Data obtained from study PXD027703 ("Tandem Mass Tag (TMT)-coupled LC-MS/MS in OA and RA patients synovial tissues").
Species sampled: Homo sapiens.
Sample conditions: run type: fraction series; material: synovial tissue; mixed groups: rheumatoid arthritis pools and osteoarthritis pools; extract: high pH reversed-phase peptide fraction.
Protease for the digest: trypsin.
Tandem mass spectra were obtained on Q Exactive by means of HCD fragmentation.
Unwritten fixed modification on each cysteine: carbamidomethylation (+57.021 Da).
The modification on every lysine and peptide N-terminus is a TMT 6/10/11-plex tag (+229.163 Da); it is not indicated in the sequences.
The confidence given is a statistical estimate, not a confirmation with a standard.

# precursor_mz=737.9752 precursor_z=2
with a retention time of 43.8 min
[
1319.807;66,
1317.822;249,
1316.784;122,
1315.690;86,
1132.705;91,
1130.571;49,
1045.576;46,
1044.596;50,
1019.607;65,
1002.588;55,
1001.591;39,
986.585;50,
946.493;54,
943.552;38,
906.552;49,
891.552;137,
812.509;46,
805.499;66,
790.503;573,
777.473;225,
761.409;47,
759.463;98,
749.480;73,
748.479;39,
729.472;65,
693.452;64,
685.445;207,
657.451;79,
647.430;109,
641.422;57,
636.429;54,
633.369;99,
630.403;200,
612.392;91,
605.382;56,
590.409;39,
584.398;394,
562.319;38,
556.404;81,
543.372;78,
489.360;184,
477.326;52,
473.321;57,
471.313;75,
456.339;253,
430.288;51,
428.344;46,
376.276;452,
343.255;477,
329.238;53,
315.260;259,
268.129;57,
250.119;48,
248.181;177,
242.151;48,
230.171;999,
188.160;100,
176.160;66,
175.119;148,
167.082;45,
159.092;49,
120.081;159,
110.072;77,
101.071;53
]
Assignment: LLQTPGFLK
Match confidence: 99%
Molecular formula: C65[13C]8H121N13[15N]2O16
Calculated monoisotopic mass: 1473.9325 Da
Explained intensity: 58%
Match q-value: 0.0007
From protein: Derlin-3 (DERL3, Q96Q80)
Position in protein: 198-206
Protein's organism: Homo sapiens
Order not shown by the fragments: none
Annotation: 230.171 cleaved tag; 790.503 y5; 343.255 b1; 376.276 y1; 584.398 b3; 315.260 a1; 456.339 b2; 685.445 b4; 489.360 y2; 120.081 immonium F; 891.552 y6; 556.404 a3; 657.451 a4; 1019.607 y7; 693.452 y4; 1002.588 y7-NH3; 636.429 y3; 101.071 immonium Q; 986.585 b7; 242.151 int(LQ); 428.344 a2; 1001.591 y7-H2O
Looks chimeric with: VTLSFPSTLQTGTGTLK, 3+, precursor 737.10. Ions: 430.288 b2; 543.372 b3; 590.409 y3; 630.403 b4; 647.430 y4; 748.479 y5; 777.473 b5; 805.499 y6; 906.552 y7